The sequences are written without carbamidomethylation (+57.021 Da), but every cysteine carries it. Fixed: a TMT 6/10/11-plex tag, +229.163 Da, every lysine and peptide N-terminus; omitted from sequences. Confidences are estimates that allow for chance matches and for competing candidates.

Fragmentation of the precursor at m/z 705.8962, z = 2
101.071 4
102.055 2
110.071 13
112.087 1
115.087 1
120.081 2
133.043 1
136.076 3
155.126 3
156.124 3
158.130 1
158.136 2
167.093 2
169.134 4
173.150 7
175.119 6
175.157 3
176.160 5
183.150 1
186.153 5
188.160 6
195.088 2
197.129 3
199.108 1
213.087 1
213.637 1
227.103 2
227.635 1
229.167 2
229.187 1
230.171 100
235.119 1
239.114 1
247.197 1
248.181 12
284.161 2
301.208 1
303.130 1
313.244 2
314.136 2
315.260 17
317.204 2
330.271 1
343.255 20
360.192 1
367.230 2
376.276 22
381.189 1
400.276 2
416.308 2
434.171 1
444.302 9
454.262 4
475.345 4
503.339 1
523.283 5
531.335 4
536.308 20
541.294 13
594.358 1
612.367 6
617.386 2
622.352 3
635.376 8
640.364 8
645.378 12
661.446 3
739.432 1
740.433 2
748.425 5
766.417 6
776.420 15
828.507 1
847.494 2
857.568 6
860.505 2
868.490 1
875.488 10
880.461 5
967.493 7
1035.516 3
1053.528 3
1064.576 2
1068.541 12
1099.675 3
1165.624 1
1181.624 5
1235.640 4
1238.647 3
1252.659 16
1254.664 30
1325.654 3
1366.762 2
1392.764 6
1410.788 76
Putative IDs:
1. LTSNMVCK (confidence 0.99)
Modifications: only the fixed ones
Precursor error: +0.1 ppm
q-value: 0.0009
Source protein: Ubiquitin carboxyl-terminal hydrolase 30 (USP30, Q70CQ3)
Position in protein: 228-235
Protein's organism: Homo sapiens
Order taken from the database: none
Ions assigned: 133.043 is imm. C(cam) | 230.171 is whole tag | 303.130 is int. TSN | 315.260 is a1 | 343.255 is b1 | 376.276 is y1 | 416.308 is a2 | 434.171 is int. TSNM | 444.302 is b2 | 503.339 is a3 | 531.335 is b3 | 536.308 is y2 | 617.386 is a4 | 635.376 is y3 | 645.378 is b4 | 748.425 is a5 | 766.417 is y4 | 776.420 is b5 | 847.494 is a6 | 875.488 is b6 | 880.461 is y5 | 967.493 is y6 | 1035.516 is b7 | 1068.541 is y7 | 1410.788 is p

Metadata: Species of origin: Homo sapiens. The sample: strain: iPSC line with NKX2-1 GFP and SFTPC tdTomato reporters; material: iPSC-derived alveolar epithelial type 2 cells; genotype: doxycycline-inducible KRAS G12D in AAVS1; extract: whole proteome; tmt mix: doxycycline vs vehicle. Enzyme used for proteolysis: trypsin. The data come from Q Exactive HF-X. Peaks come from MaxQuant's processed lists, in which most multiply charged fragments are given as 1+.